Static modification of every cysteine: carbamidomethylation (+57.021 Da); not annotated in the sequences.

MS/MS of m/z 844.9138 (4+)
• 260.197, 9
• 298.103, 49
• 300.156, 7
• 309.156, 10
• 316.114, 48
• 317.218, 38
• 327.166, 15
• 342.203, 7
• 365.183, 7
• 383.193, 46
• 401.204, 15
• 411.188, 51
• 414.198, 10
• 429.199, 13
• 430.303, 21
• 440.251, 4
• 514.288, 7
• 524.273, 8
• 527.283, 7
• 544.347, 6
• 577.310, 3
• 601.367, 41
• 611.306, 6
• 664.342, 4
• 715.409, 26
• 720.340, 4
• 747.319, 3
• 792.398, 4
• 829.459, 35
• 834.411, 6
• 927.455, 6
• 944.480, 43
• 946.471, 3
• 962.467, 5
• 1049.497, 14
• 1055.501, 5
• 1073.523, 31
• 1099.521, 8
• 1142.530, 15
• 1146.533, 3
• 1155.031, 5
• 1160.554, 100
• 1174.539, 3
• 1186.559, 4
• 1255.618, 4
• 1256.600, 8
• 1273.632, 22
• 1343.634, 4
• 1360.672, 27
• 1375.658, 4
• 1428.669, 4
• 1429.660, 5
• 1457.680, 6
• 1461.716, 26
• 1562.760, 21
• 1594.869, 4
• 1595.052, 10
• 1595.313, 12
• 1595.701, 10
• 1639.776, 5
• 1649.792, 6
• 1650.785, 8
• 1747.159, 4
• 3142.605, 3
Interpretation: EADLLSPTQIHQEQHSTTSLSEDNNGNIGLK
Certainty: 99%
Not ruled out: none in contention
Error: +2.4 ppm; Intensity explained: 76%; Backbone bonds with an ion: 17 of 30; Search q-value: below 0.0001; Observed mass: 3375.626 Da; Order taken from the database: E1-D3, L5-H15, L30-K31
Peak labels: 260.197: y2; 298.103: b3-H2O; 300.156: internal-ADL; 309.156: internal-PTQ-H2O; 316.114: b3; 317.218: y3; 327.166: internal-PTQ; 342.203: internal-DLL; 401.204: a4; 411.188: b4-H2O; 414.198: internal-SPTQ; 429.199: b4; 430.303: y4; 440.251: internal-PTQI; 524.273: b5-H2O; 544.347: y5; 577.310: internal-PTQIH; 601.367: y6; 611.306: b6-H2O; 715.409: y7; 829.459: y8; 927.455: y9-NH3; 944.480: y9; 1073.523: y10; 1146.533: y21-NH3²⁺; 1160.554: y11; 1255.618: y12-H2O; 1273.632: y12; 1343.634: y13-NH3; 1360.672: y13; 1461.716: y14; 1562.760: y15; 1649.792: y16; 1650.785: y16 iso1

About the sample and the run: The analysed material came from Schistosoma mansoni. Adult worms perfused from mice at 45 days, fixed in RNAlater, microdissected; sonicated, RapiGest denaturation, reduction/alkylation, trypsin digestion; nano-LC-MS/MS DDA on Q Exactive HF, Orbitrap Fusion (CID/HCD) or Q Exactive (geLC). Experimental condition: material: esophageal fragment; time: adult, 45 days after mouse infection. The proteins were cleaved with trypsin.